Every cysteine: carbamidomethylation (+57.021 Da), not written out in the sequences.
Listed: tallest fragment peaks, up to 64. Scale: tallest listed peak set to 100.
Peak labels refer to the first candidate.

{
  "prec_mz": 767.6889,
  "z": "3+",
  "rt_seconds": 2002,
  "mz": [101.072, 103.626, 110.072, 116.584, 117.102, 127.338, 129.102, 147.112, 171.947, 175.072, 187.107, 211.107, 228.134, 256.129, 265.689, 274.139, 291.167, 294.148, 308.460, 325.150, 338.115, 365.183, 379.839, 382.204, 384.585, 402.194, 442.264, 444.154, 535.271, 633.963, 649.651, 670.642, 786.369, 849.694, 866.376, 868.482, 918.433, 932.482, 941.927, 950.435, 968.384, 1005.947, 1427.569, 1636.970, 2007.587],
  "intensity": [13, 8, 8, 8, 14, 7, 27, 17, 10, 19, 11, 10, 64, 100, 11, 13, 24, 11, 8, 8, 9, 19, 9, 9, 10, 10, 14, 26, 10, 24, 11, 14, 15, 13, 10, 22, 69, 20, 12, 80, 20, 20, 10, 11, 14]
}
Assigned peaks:
mz,ion
147.11,y1
294.15,y2
365.18,y3
932.48,y9
535.27,y10(2+)
786.37,y16(2+)
866.38,y17(2+)
950.44,y19(2+)
175.07,b2
274.14,b3
402.19,b4
129.10,y1-H2O
868.48,y9-CH4SO
918.43,y19-CH4SO(2+)
941.93,y19-NH3(2+)
1005.95,y20-NH3(2+)
256.13,b3-H2O
187.11,SV internal
228.13,VQ internal
444.15,PACD internal
101.07,imm Q
110.07,imm H
Proposed peptides:
- SSVQPACDSAAGTHPVGNTVAM(+15.99)K (prob. 0.90)
Mods: oxidation on M22 | Chemical formula: C93H153N29O35S2 | Theoretical neutral mass: 2300.0525 Da | Intensity explained: 68% | Protein's organism: Mus musculus | Order not shown by the fragments: P5-A6, D8-T13, P15-V20

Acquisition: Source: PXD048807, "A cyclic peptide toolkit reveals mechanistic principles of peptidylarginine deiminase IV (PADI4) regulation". Organism of origin: Mus musculus. Experimental condition: strain: E14 mouse embryonic stem cells; material: cell lysate; genotype: stable expression of human PADI4; extract: cyclic peptide pull-down. Digestion: trypsin. The peptide ions were fragmented by HCD; the mass spectrometer was Q Exactive.